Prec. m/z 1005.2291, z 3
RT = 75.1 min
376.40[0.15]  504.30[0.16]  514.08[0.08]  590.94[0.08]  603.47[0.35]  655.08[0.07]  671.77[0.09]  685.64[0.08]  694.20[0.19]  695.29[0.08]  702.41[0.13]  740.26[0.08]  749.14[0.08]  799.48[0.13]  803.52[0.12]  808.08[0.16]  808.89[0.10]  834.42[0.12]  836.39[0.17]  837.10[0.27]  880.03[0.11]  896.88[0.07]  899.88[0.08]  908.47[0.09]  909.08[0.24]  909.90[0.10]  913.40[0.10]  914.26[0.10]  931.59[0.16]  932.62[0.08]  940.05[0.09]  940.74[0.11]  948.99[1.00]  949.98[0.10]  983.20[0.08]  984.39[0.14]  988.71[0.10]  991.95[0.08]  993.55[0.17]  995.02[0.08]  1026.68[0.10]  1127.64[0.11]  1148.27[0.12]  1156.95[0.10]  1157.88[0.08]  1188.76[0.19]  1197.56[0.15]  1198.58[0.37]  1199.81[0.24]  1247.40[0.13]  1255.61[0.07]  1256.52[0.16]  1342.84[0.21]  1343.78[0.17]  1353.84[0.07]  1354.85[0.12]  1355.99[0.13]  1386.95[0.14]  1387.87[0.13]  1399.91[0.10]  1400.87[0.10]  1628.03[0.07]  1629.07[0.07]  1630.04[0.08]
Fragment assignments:
376.40,y1
504.30,y2
514.08,b8++
603.47,y3
694.20,y11++
702.41,y4
749.14,b14++
799.48,b6
803.52,y5
808.08,y13++
836.39,y14++
880.03,y15++
908.47,y16++
931.59,y6
932.62,y6 iso1
995.02,y18++
1026.68,b8
1127.64,b9
1156.95,b22++
1188.76,y9
1198.58,b10
1342.84,b12
1343.78,b12 iso1
1386.95,y11
1387.87,y11 iso1
1399.91,b13
1400.87,b13 iso1
1628.03,b15
1629.07,b15 iso1
Possible peptides:
  (+229.16)-SLGALQNLTAGSGPMPTSVAQTVVQK(+229.16) 99%
Modified residues: a TMT 6/10/11-plex tag on the N-terminus and a TMT 6/10/11-plex tag on K26; Error: -1.0 ppm; Explained intensity: 46%; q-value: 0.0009; From protein: Plakophilin-2 (PKP2, Q99959); Organism: Homo sapiens; Termini: one end was not made by the enzyme; Order not fixed by the main ion series: S1-Q6, N7-L8, P16-T17, S18-A20

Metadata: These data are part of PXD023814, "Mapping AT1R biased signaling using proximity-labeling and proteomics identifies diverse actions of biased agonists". Species: Homo sapiens. The sample: material: cells (streptavidin-enriched proximity-labeled proteins); genotype: doxycycline-inducible AT1R-APEX overexpression; extract: biotin-streptavidin enrichment; method: TMT multiplexed labeling, Orbitrap. enzyme=trypsin. Fragment ions were generated by CID. Fragment masses are of low resolution, good to about 0.5 m/z.